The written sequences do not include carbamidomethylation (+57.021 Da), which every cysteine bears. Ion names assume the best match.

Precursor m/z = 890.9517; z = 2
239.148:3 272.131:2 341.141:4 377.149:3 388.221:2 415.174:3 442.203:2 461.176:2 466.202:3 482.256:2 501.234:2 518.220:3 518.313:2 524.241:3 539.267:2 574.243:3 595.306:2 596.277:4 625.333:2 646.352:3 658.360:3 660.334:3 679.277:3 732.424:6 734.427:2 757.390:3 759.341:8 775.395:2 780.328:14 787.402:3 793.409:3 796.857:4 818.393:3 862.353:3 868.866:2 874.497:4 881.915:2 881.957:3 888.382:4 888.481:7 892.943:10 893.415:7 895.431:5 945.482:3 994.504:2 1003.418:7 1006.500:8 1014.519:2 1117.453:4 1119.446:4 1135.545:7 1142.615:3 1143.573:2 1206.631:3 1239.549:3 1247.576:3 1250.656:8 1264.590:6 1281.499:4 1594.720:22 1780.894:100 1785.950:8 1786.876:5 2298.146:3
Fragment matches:
y(5): 679.277
y(6) +T: 780.328
y(7) +L: 893.415
y(8) +L: 1006.500
y(9) +E: 1135.545
y(10) +E: 1264.590
b(5): 646.352
b(6) +E: 775.395
b(7) +L: 888.481
y(2)-H2O: 272.131
y(10)-NH3: 1247.576
y(13)-NH3²⁺: 818.393
b(2)-H2O: 239.148
b(6)-H2O: 757.390
parent-H2O²⁺: 881.957
parent: 1780.894
Top candidate: KQFLEELLTTQCDR
Conf.: 90%
PTMs: only the fixed ones; Formula: C76H125N21O26S; Monoisotopic mass: 1779.8825 Da; Intensity explained: 48%; Bond coverage: 6 of 13

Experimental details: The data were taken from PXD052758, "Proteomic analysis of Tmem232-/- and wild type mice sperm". Sample origin: Mus musculus. Experimental condition: material: sperm from caudal epididymis; time: 8 weeks old; multiplexed genotypes: Tmem232 knockout and wild type. The protein sample was treated with trypsin for digestion. Which instrument? timsTOF Pro. Fragment m/z values are singly charged equivalents where a charge could be assigned, and as recorded otherwise.